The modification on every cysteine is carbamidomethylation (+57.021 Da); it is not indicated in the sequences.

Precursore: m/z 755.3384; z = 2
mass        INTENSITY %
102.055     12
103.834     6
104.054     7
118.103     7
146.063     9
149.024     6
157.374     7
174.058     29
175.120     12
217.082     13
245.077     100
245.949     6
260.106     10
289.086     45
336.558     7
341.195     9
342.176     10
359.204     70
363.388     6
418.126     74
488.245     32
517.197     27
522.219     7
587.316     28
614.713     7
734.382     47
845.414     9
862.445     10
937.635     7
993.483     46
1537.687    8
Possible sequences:
* (+43.01)-MDQVMQFVEPSR (prob. 0.90)
Mods: carbamylation on the N-terminus
Matched intensity: 45%
Taxon: Homo sapiens
Precursor neutral mass: 1508.662 Da
Order not shown by the fragments: M1-V4, P10-S11
Assignments: 102.055 [immonium E] | 104.054 [immonium M] | 175.120 [y1] | 260.106 [MQ internal] | 341.195 [y3-18] | 342.176 [y3-17] | 359.204 [y3] | 488.245 [y4] | 587.316 [y5] | 734.382 [y6] | 845.414 [y7-17] | 862.445 [y7] | 993.483 [y8]

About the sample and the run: Organism: Homo sapiens. Conditions of this sample: strain: primary human umbilical vein endothelial cells (HUVEC); material: cells; extract: nuclear protein fraction; treatment: untreated control; method: Q Exactive, data-dependent label-free. Digestion of the proteins employed trypsin. Peptides were fragmented with HCD.